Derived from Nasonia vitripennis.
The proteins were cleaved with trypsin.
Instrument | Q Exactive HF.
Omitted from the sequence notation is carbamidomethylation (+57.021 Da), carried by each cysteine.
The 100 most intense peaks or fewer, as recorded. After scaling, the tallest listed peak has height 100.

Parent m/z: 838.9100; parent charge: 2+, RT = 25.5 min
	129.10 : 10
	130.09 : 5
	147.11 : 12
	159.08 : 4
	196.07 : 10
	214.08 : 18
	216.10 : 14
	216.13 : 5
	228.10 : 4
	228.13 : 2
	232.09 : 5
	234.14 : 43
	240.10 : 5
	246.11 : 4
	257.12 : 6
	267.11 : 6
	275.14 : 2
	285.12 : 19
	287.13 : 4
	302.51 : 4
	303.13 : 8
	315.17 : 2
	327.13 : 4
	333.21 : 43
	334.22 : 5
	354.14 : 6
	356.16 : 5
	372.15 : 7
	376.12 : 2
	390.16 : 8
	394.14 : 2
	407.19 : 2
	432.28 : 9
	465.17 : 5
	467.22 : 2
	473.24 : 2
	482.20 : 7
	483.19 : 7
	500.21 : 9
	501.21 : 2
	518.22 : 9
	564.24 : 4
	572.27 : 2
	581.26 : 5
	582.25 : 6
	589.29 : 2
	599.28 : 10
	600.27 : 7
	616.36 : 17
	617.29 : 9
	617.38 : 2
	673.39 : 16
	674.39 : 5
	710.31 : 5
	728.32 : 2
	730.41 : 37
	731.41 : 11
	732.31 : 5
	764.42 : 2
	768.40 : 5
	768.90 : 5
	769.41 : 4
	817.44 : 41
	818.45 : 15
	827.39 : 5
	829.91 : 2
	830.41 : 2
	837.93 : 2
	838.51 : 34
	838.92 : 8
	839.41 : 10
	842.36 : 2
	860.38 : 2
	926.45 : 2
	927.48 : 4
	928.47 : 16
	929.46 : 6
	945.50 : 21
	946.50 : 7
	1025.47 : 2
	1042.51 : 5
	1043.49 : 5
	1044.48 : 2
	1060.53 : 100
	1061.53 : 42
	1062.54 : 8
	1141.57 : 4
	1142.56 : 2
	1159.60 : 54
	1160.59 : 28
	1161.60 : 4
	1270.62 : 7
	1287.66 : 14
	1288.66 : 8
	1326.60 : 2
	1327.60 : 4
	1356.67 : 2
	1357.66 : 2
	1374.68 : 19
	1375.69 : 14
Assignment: GSSASQVDQSGGPSVVSK - 99%
Modified residues: none
Precursor error: +2.5 ppm
Backbone bonds with an ion: 14 of 17
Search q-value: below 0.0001
Protein: Agenet-like domain-containing protein (100121281, A0A7M7HC41)
Organism: Nasonia vitripennis
Precursor neutral mass: 1675.805 Da
Peak annotations:
  129.10 y1-H2O
  130.09 y1-NH3
  147.11 y1
  159.08 int(SA)
  214.08 b3-H2O
  216.10 int(SQ)
  216.13 y2-H2O
  228.10 int(SSA-H2O)
  228.13 int(QV)
  232.09 b3
  234.14 y2
  246.11 int(SSA)
  275.14 a4
  285.12 b4-H2O
  287.13 int(ASQ)
  303.13 b4
  315.17 int(SQV)
  333.21 y3
  334.22 y3 M+1
  372.15 b5-H2O
  390.16 b5
  432.28 y4
  500.21 b6-H2O
  518.22 b6
  589.29 a7
  599.28 b7-H2O
  600.27 b7-NH3
  616.36 y6
  617.29 b7
  673.39 y7
  674.39 y7 M+1
  730.41 y8
  731.41 y8 M+1
  732.31 b8
  817.44 y9
  818.45 y9 M+1
  829.91 parent-H2O²⁺
  830.41 parent-H2O²⁺ M+1
  842.36 b9-H2O
  860.38 b9
  927.48 y10-H2O
  928.47 y10-NH3
  945.50 y10
  946.50 y10 M+1
  1042.51 y11-H2O
  1043.49 y11-NH3
  1060.53 y11
  1061.53 y11 M+1
  1062.54 y11 M+2
  1159.60 y12
  1160.59 y12 M+1
  1161.60 y12 M+2
  1270.62 y13-NH3
  1287.66 y13
  1288.66 y13 M+1
  1326.60 b15-H2O
  1356.67 y14-H2O
  1357.66 y14-NH3
  1374.68 y14
  1375.69 y14 M+1